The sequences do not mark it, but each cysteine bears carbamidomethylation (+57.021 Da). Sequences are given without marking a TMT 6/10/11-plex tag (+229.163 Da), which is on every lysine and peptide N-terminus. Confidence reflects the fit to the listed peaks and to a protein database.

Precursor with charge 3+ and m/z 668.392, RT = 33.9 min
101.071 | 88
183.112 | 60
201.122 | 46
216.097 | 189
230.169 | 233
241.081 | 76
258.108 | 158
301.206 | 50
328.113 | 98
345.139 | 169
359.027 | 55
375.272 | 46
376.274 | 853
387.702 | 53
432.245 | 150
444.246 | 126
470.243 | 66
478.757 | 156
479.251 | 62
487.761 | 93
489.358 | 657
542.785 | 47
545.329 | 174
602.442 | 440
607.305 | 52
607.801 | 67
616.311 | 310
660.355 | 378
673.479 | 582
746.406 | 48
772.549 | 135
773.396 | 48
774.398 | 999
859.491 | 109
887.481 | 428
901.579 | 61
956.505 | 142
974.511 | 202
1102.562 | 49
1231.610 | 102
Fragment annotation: 101.071 imm Q, 183.112 int IS-H2O, 201.122 int IS, 216.097 int SQ, 230.169 tag ion, 258.108 int QE, 301.206 b(1), 345.139 int SQE, 376.274 y(1), 432.245 b(2), 489.358 y(2), 545.329 b(3), 602.442 y(3), 660.355 b(4), 673.479 y(4), 746.406 a(5), 772.549 y(5), 774.398 b(5), 859.491 a(6), 887.481 b(6), 956.505 b(7)-H2O, 974.511 b(7), 1102.562 b(8), 1231.610 b(9)
Proposed sequence: AMIDNISQEVALLK (0.99)
Molecular formula: C83[13C]8H157N19[15N]2O26S | Theoretical neutral mass: 2002.1538 Da | Share of listed intensity explained: 82% | Bonds covered: 13 of 13 | Protein's organism: Gallus gallus | Order not shown by the fragments: none

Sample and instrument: This one is from Gallus gallus. Sample details: strain: specific-pathogen-free chicken; material: bursa of Fabricius; fraction: 5. Cleaved with trypsin. Spectra were acquired by HCD fragmentation; the instrument was Q Exactive Plus.